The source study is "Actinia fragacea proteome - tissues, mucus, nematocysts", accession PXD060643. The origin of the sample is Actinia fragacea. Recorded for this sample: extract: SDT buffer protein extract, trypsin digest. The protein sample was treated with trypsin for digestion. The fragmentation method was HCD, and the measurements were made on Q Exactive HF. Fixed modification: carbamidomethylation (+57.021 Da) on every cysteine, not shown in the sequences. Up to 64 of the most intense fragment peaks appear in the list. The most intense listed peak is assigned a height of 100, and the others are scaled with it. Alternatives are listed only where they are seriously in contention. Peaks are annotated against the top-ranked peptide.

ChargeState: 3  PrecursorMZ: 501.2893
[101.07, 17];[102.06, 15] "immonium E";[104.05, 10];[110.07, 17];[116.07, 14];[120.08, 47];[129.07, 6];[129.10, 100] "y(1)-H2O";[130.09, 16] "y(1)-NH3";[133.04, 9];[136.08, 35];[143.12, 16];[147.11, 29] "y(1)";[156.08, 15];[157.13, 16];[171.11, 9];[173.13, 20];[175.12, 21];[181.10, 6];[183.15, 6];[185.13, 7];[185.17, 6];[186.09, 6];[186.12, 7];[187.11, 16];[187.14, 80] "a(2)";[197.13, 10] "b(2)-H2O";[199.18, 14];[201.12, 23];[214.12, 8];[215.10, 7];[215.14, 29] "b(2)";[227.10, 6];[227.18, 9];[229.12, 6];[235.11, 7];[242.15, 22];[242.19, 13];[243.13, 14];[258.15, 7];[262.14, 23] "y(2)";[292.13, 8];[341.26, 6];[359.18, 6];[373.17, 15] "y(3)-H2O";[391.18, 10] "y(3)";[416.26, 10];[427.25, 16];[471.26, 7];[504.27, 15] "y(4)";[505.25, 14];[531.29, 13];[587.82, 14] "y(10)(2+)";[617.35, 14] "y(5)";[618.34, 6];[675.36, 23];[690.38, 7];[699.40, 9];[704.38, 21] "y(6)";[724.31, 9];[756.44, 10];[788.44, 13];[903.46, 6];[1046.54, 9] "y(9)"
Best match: TLIKENVSLIEDK
Probability: 99%
Modifications: none | Elemental formula: C66H116N16O23 | Theoretical neutral mass: 1500.8399 Da | Backbone bonds with an ion: 9 of 12 | Observed mass: 1500.846 Da